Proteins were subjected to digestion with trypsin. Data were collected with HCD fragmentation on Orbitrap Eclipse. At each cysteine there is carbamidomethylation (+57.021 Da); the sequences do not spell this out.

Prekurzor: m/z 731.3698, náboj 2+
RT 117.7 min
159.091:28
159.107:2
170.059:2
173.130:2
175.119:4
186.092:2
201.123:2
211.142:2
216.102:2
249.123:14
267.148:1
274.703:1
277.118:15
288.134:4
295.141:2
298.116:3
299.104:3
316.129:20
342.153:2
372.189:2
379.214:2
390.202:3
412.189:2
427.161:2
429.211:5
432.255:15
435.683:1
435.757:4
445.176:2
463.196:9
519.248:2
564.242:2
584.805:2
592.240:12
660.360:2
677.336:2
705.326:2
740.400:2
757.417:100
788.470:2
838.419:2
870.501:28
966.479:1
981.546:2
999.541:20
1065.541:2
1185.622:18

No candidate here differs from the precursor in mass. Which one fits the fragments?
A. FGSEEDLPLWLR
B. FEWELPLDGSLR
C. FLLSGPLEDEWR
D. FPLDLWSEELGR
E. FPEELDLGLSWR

B
Series b and y, matched ions: 1 for A, 13 for B, 1 for C, 1 for D and 1 for E.

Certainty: almost certain, 99%
Identified fragments:
175.119,y1
432.255,y4
660.360,y6
757.417,y7
379.214,y7²⁺
870.501,y8
435.757,y8²⁺
999.541,y9
1185.622,y10
277.118,b2
463.196,b3
592.240,b4
705.326,b5
740.400,y7-NH3
981.546,y9-H2O
584.805,y10-NH3²⁺
249.123,a2
564.242,a4
173.130,int SL-CO
201.123,int SL
211.142,int LP
288.134,int EW-CO
298.116,int EW-H2O
316.129,int EW
429.211,int WEL
159.091,Imm-W